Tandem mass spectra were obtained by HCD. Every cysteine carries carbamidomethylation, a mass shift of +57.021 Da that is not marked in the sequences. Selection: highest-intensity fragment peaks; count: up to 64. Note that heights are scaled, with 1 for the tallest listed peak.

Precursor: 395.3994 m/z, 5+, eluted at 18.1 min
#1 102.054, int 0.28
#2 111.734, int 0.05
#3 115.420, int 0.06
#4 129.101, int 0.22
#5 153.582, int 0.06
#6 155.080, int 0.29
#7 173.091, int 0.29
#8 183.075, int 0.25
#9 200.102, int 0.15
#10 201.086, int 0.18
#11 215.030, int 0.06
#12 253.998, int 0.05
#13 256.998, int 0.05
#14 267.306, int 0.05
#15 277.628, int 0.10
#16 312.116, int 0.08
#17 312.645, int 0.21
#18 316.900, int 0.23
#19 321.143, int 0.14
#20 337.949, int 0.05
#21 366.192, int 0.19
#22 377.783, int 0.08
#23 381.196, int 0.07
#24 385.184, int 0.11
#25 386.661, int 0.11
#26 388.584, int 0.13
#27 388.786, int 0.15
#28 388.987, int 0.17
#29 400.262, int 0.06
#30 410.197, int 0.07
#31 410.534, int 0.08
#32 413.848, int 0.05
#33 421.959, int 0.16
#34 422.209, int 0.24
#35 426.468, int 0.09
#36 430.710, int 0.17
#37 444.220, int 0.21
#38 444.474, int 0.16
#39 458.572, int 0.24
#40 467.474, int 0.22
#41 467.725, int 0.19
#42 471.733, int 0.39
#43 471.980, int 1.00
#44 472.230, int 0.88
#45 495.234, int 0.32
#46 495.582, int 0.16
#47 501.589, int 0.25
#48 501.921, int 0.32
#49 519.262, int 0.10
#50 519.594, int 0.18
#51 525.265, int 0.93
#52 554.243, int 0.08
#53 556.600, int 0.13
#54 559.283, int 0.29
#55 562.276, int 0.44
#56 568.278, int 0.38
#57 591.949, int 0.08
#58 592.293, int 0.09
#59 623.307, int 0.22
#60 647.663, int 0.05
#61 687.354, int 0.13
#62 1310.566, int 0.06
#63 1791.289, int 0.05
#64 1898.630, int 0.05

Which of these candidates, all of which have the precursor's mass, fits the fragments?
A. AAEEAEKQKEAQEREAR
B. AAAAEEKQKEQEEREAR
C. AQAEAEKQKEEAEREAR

C: AQAEAEKQKEEAEREAR. Matched b and y fragment ions: 0 for A, 0 for B and 11 for C.

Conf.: secure, 99%
Interpreted peaks: y6++ 366.192, y7++ 430.710, y8++ 495.234, y9++ 559.283, y10++ 623.307, y11++ 687.354, y11+++ 458.572, y12+++ 501.589, y13+++ 525.265, y14+++ 568.278, y15+++ 591.949, b2 200.102, b2-NH3 183.075, imm E 102.054, y12+++ 13C 501.921